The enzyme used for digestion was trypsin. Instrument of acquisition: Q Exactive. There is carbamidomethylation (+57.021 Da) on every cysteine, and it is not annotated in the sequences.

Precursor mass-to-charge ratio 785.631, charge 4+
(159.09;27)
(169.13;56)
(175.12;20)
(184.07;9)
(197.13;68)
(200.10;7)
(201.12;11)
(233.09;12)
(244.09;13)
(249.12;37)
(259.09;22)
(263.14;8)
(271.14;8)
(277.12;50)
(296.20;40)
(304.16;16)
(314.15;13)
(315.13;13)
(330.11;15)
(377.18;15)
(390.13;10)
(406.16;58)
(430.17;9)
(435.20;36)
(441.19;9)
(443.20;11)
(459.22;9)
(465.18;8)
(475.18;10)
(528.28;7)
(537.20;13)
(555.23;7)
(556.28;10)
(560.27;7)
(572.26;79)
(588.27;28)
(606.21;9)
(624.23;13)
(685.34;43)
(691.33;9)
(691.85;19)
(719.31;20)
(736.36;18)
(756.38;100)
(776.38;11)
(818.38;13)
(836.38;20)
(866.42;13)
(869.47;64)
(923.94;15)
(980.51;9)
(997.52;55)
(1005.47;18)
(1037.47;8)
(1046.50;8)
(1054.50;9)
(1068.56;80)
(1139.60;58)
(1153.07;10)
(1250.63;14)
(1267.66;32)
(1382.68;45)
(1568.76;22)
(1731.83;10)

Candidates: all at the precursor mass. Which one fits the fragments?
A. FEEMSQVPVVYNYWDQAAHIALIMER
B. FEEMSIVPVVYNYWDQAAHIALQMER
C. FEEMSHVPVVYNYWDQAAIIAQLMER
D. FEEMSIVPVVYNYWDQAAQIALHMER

FEEMSIVPVVYNYWDQAAQIALHMER, labeled D.

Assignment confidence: secure
Labelled peaks: y1+ = 175.12, y2+ = 304.16, y3+ = 435.20, y4+ = 572.26, y5+ = 685.34, y6+ = 756.38, y7+ = 869.47, y8+ = 997.52, y9+ = 1068.56, y10+ = 1139.60, y11+ = 1267.66, y12+ = 1382.68, y12++ = 691.85, y13+ = 1568.76, y14+ = 1731.83, y14++ = 866.42, y17++ = 1054.50, y18+++ = 736.36, b2+ = 277.12, b3+ = 406.16, b4+ = 537.20, b5+ = 624.23, b7+ = 836.38, y4-NH3+ = 555.23, y11-NH3+ = 1250.63, b6-H2O+ = 719.31, b7-H2O+ = 818.38, a2+ = 249.12, VP-CO internal = 169.13, VP internal = 197.13, QA internal = 200.10, SI internal = 201.12, DQ internal = 244.09, EE internal = 259.09, VY internal = 263.14, QAA internal = 271.14, VPV internal = 296.20, DQA internal = 315.13, VYN internal = 377.18, EEM internal = 390.13, WDQ internal = 430.17, YWD internal = 465.18, imm W = 159.09